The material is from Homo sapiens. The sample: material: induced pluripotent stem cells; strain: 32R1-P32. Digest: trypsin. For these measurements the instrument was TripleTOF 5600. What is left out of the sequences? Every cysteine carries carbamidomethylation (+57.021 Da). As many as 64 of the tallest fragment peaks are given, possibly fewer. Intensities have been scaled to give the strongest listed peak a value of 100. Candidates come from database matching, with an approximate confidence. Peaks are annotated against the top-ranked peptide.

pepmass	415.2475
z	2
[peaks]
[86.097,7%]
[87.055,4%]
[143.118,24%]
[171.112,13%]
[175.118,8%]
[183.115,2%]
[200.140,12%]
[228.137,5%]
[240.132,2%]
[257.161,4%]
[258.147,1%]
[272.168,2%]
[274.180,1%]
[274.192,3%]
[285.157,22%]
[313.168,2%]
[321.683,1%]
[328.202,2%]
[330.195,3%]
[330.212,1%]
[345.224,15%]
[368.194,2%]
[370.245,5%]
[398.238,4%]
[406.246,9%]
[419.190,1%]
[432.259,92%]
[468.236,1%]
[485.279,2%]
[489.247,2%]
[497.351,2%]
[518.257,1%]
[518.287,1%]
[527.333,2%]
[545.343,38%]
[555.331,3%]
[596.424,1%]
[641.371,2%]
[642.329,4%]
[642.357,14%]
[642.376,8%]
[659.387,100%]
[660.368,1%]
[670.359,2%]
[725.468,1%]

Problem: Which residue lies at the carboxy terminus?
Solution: Arginine (R)

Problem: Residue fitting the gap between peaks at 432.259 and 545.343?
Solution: Delta = 113.084; match: leucine or isoleucine (L/I) (residue mass 113.084).

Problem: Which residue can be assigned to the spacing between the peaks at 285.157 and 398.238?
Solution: The observed gap, 113.081, agrees with the residue mass of leucine or isoleucine (L/I), 113.084.

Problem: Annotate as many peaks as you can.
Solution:
m/z 175.118: y1 +R
m/z 274.192: y2 +V
m/z 345.224: y3 +A
m/z 432.259: y4 +S
m/z 545.343: y5 +I
m/z 659.387: y6 +N
m/z 330.195: y6^2
m/z 171.112: b2 +GL
m/z 285.157: b3 +N
m/z 398.238: b4 +I
m/z 485.279: b5 +S
m/z 328.202: y3-17
m/z 527.333: y5-18
m/z 641.371: y6-18
m/z 642.357: y6-17
m/z 321.683: y6-17^2
m/z 143.118: a2
m/z 257.161: a3
m/z 370.245: a4
m/z 406.246: p-18^2
m/z 200.140: int LN-28
m/z 228.137: int LN
m/z 258.147: int SAV
m/z 86.097: L/I immonium
m/z 87.055: N immonium

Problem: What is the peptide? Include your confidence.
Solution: GLNISAVR (99%)

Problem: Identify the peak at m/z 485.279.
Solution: The annotation at m/z 485.279 is b5, which stands for the first 5 residues (GLNIS), charge 1+.

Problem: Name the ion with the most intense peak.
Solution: mz=659.387; ion=y6; description=the last 6 residues (NISAVR), charge 1+